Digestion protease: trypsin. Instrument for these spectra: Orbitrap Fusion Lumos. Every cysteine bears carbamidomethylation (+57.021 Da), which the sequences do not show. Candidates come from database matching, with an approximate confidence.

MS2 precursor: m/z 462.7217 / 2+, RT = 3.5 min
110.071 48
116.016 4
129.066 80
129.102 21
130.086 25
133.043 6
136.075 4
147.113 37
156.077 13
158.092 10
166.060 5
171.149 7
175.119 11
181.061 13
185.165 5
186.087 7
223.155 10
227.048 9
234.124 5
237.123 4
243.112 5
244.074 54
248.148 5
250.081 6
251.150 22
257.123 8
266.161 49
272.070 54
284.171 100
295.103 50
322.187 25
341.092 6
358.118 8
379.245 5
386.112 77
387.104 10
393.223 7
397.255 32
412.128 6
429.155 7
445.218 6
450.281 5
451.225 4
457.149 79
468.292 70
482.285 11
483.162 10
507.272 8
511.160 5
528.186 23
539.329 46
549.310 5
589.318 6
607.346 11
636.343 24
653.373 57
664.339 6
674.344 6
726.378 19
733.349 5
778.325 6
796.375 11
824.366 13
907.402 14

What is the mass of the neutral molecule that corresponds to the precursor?
In daltons, 923.429, from (m/z − 1.00728) × 2.

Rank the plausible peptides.
[Gln->pyro-Glu]-QCNAAIHK - near certain, 99%

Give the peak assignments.
- 110.071: immonium H
- 129.102: y1-H2O
- 130.086: y1-NH3
- 133.043: immonium C(cam)
- 147.113: y1
- 158.092: int(NA-CO)
- 186.087: int(NA)
- 223.155: int(IH-CO)
- 244.074: a2
- 251.150: int(IH)
- 257.123: int(NAA)
- 266.161: y2-H2O
- 272.070: b2
- 284.171: y2
- 322.187: int(AIH)
- 358.118: a3
- 379.245: y3-H2O
- 386.112: b3
- 393.223: int(AAIH)
- 397.255: y3
- 429.155: a4
- 450.281: y4-H2O
- 457.149: b4
- 468.292: y4
- 511.160: b5-NH3
- 528.186: b5
- 539.329: y5
- 636.343: y6-NH3
- 653.373: y6
- 778.325: b7
- 796.375: y7-NH3